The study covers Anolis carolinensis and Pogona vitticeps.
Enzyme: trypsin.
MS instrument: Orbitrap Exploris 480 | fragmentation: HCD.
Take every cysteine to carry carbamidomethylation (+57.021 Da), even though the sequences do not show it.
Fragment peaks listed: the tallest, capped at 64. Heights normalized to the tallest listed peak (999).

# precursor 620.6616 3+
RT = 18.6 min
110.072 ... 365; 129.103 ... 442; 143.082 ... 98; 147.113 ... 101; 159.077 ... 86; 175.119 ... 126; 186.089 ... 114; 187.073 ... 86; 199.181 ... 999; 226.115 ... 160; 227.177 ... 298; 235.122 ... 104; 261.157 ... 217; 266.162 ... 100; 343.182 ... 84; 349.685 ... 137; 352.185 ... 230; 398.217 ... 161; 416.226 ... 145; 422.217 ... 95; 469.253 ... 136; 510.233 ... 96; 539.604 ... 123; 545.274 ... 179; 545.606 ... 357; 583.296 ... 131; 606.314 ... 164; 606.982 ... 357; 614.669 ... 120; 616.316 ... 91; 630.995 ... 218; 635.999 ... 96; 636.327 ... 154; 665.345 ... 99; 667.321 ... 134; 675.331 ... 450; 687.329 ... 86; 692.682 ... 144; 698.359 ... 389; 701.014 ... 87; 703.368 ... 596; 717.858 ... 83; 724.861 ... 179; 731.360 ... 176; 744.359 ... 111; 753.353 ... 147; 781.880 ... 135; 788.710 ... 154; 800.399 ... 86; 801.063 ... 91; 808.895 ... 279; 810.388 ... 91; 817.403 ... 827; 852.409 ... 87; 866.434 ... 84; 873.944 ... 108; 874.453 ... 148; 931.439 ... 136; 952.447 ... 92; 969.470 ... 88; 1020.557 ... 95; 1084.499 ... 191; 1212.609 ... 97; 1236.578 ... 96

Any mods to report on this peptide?
Nope.

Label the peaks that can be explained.
147.113 y1 +K, 261.157 y2 +N, 398.217 y3 +H, 469.253 y4 +A, 606.314 y5 +H, 703.368 y6 +P, 352.185 y6^2+, 969.470 y8 +EH, 1084.499 y9 +D, 675.331 y11^2+ +HK, 724.861 y12^2+ +V, 781.880 y13^2+ +N, 817.403 y14^2+ +A, 545.274 y14^3+, 873.944 y15^2+ +I, 227.177 b2 +LI, 1020.557 b9, 129.103 y1-H2O, 952.447 y8-NH3, 808.895 y14-NH3^2+, 199.181 a2, 186.089 int AN, 235.122 int HP, 266.162 int HK, 422.217 int ANVH, 510.233 int HKDE, 110.072 immonium H, 874.453 y15^2+ isotope

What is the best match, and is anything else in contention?
#1 LIANVHKDEHPHAHNK | 99%